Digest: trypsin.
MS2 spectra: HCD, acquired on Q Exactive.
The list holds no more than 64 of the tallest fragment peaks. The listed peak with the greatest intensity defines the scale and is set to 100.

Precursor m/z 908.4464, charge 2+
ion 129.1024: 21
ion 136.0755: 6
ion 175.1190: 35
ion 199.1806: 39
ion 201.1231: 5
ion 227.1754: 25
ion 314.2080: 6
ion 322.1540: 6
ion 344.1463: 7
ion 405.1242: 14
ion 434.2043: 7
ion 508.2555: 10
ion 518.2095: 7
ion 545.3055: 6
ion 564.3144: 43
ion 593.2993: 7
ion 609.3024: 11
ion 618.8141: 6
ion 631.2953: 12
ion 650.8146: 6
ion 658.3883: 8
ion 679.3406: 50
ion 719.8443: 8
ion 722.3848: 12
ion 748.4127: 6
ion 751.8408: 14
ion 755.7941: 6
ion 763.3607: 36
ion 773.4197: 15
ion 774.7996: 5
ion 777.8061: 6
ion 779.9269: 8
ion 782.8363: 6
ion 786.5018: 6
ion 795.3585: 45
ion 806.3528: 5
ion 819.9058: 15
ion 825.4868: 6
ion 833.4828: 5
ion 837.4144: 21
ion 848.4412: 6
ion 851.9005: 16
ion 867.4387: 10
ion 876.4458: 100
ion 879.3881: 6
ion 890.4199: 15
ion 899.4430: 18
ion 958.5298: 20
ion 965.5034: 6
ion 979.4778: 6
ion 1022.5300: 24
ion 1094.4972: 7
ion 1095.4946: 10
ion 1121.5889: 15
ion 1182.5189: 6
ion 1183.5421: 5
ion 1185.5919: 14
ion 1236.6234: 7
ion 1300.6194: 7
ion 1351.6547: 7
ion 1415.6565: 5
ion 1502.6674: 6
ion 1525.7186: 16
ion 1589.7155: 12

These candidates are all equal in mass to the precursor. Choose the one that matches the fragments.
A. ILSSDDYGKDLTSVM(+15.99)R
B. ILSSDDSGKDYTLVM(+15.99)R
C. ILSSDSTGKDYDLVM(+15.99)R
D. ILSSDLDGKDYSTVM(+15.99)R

The answer is ILSSDDYGKDLTSVM(+15.99)R, option A.

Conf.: secure
Identified fragments: 136.0755 [Y immonium], 175.1190 [y1], 199.1806 [a2], 201.1231 [int. LS], 227.1754 [b2], 314.2080 [b3], 322.1540 [y2], 405.1242 [int. SSDD], 508.2555 [y4], 545.3055 [y5-CH4SO], 593.2993 [y10++], 609.3024 [y5], 618.8141 [y11-CH4SO++], 631.2953 [b6], 650.8146 [y11++], 658.3883 [y6-CH4SO], 719.8443 [y13-CH4SO++], 722.3848 [y6], 751.8408 [y13++], 763.3607 [y14-CH4SO++], 773.4197 [y7-CH4SO], 795.3585 [y14++], 819.9058 [y15-CH4SO++], 837.4144 [y7], 851.9005 [y15++], 876.4458 [p-CH4SO++], 899.4430 [p-H2O++], 958.5298 [y9-CH4SO], 965.5034 [y8], 979.4778 [b9], 1022.5300 [y9], 1094.4972 [b10], 1121.5889 [y10-CH4SO], 1185.5919 [y10], 1236.6234 [y11-CH4SO], 1300.6194 [y11], 1351.6547 [y12-CH4SO], 1415.6565 [y12], 1502.6674 [y13], 1525.7186 [y14-CH4SO], 1589.7155 [y14]